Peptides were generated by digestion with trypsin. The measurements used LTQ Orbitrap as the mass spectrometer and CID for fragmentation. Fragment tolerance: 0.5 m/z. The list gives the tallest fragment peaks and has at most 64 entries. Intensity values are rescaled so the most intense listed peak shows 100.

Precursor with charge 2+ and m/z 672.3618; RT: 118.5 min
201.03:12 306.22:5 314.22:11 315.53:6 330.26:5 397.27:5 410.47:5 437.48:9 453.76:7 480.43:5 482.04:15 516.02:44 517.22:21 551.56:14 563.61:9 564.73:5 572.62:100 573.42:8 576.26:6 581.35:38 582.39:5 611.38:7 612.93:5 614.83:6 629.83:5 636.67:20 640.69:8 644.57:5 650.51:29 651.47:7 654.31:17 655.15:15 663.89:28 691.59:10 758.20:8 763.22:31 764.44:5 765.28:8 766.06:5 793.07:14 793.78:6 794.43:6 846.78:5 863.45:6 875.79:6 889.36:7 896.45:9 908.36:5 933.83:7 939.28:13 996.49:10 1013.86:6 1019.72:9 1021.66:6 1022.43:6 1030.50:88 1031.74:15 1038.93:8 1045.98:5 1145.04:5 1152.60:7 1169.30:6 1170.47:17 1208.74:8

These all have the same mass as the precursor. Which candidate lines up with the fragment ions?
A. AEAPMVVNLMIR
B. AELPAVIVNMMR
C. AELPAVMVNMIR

The answer is B. Matches among the b and y ions: 4 for A, 17 for B and 11 for C.

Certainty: 0.99
Marked peaks:
b(2) 201.03
y(2) 306.22
b(3) 314.22
y(3) 437.48
b(5) 482.04
y(9) 2+ 516.02
y(10) 2+ 572.62
b(6) 581.35
b(6) isotope 582.39
y(5) 650.51
y(5) isotope 651.47
y(6) 763.22
b(9)-H2O 889.36
b(10)-NH3 1021.66
y(9) 1030.50
b(11)-NH3 1152.60